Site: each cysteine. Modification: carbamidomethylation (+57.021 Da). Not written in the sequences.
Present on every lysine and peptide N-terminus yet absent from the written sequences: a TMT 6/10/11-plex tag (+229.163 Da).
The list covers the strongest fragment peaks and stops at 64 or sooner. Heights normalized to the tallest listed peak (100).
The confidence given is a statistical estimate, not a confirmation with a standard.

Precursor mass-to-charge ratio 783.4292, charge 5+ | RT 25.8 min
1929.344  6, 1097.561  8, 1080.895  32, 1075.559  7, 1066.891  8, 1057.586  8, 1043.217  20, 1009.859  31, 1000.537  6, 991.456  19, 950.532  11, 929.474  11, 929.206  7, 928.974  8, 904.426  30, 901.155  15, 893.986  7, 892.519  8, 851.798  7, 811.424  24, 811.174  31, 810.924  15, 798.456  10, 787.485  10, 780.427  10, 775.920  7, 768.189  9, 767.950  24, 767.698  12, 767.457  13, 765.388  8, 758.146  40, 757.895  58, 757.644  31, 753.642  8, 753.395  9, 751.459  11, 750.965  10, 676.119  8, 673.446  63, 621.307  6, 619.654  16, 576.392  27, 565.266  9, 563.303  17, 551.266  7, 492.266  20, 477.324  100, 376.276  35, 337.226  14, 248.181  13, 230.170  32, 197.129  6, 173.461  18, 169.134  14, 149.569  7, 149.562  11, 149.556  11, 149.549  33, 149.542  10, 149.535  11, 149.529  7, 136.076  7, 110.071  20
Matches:
- FDAPEDSHLEKEPLEKFPDDVNPVTK (confidence 0.99)
Modifications: only the fixed ones | Elemental formula: C166[13C]16H282N36[15N]4O54 | Calculated mass: 3912.0968 Da | Error: +3.3 ppm | Intensity explained: 47% | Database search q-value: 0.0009 | Protein match: Succinate dehydrogenase assembly factor 4, mitochondrial (SDHAF4, Q5VUM1) | Protein positions: 58-83 | Species: Homo sapiens | Measured neutral mass: 3912.110 Da
Fragment ions: 477.324 y2, 673.446 y4, 376.276 y1, 230.170 intact tag, 1080.895 b22^3, 1009.859 b20^3, 904.426 b6, 576.392 y3, 492.266 b2, 110.071 immonium H, 991.456 b7, 563.303 b3, 619.654 b12^3, 337.226 y4^2, 169.134 PV-28 internal, 929.474 b12^2 isotope, 787.485 y5, 928.974 b12^2, 929.206 y18^3, 851.798 b16^3, 621.307 b9^2, 197.129 PV internal

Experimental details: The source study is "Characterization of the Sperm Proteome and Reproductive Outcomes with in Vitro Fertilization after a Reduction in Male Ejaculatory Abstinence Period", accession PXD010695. The origin of the sample is Homo sapiens. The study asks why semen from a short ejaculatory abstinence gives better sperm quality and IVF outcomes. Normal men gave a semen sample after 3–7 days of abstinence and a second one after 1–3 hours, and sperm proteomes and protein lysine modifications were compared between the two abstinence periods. The sample: material: sperm from semen; clinical group: normal. Protease for the digest: trypsin. Fragment spectra were generated by HCD and measured on Orbitrap Fusion.